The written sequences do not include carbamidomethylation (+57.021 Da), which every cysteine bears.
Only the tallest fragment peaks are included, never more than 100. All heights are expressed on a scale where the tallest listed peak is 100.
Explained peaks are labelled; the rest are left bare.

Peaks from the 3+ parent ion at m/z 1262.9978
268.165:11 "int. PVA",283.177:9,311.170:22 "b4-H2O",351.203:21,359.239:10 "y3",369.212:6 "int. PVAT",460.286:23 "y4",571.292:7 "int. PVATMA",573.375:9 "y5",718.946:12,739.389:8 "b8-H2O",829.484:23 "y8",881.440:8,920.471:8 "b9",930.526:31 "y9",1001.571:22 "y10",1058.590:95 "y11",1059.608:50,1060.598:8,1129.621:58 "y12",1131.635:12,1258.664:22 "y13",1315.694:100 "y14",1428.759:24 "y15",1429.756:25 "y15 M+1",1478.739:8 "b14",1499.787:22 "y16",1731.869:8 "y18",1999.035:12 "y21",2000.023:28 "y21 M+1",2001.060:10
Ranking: {"ALSGLDSLYSIVQMPGGVPVATMAIGEAGATNAALTALR": 0.90}
Mods: none | Molecular formula: C165H276N44O53S2 | Monoisotopic mass: 3785.9696 Da | From protein: N5-carboxyaminoimidazole ribonucleotide mutase (purE, A0AAX1K792) | Position in protein: 96-134 | Taxon: Streptococcus mutans | Precursor neutral mass: 3785.972 Da | Order not shown by the fragments: A1-Y9, S10-M14, P15-V18, P19-A21, T22-M23, N32-A34, A37-R39

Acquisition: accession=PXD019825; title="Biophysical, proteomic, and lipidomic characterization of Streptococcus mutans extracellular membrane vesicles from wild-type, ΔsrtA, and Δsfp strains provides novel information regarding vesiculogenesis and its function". The sample originates from Streptococcus mutans serotype C. Protein digestion was performed with trypsin. The measurements were made on Q Exactive HF.